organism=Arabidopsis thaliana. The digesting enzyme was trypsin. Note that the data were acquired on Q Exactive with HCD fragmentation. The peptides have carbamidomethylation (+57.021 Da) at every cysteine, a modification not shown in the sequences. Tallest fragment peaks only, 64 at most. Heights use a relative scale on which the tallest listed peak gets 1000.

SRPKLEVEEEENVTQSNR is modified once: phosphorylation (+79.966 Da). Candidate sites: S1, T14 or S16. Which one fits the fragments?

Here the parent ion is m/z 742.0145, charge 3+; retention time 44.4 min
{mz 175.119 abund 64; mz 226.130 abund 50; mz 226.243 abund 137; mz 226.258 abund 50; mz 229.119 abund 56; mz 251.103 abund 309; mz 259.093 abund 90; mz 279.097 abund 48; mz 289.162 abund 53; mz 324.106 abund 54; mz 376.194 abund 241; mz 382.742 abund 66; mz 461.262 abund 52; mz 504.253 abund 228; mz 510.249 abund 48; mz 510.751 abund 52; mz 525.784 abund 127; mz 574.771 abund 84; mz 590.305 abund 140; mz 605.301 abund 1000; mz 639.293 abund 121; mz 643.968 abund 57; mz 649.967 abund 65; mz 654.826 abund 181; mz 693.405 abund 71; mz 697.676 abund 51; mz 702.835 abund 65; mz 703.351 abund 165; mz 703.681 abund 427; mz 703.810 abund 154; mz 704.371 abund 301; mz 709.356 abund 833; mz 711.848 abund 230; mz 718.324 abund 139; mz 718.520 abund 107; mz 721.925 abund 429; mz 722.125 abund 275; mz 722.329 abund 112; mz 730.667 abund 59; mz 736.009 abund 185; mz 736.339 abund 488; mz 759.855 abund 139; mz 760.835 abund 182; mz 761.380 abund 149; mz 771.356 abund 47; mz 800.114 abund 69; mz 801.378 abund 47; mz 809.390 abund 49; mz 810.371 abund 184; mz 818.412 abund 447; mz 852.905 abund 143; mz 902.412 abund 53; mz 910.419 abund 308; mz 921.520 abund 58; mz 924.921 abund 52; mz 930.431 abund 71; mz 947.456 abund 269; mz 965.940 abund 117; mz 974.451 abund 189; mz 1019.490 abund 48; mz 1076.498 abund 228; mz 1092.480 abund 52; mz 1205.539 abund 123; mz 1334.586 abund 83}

Site assignment: S1 (S[Phospho]RPKLEVEEEENVTQSNR). The signal assigned to y5 at 605.301, y6 at 704.371 and y7 at 818.412 is compatible with S1 and not with T14. What is seen for y5 at 605.301, y6 at 704.371 and y7 at 818.412 fits S1 and does not fit S16.

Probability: 99%
Ions assigned: 175.12 -> y1; 226.13 -> b2-H3PO4; 229.12 -> EV internal; 259.09 -> EE internal; 289.16 -> y2; 324.11 -> b2; 376.19 -> y3; 461.26 -> b8-H3PO4++; 504.25 -> y4; 510.25 -> b8++; 510.75 -> b8++ 13C; 525.78 -> b9-H3PO4++; 574.77 -> b9++; 590.31 -> b10-H3PO4++; 605.30 -> y5; 639.29 -> b10++; 654.83 -> b11-H3PO4++; 693.41 -> b6-H3PO4; 703.81 -> b11++; 704.37 -> y6; 709.36 -> parent-H3PO4+++; 711.85 -> b12-H3PO4++; 736.01 -> parent-H2O+++; 736.34 -> parent-NH3+++; 760.84 -> b12++; 761.38 -> b13-H3PO4++; 801.38 -> y7-NH3; 810.37 -> b13++; 818.41 -> y7; 921.52 -> b8-H3PO4; 924.92 -> b15++; 930.43 -> y8-NH3; 947.46 -> y8; 1019.49 -> b8; 1076.50 -> y9; 1205.54 -> y10; 1334.59 -> y11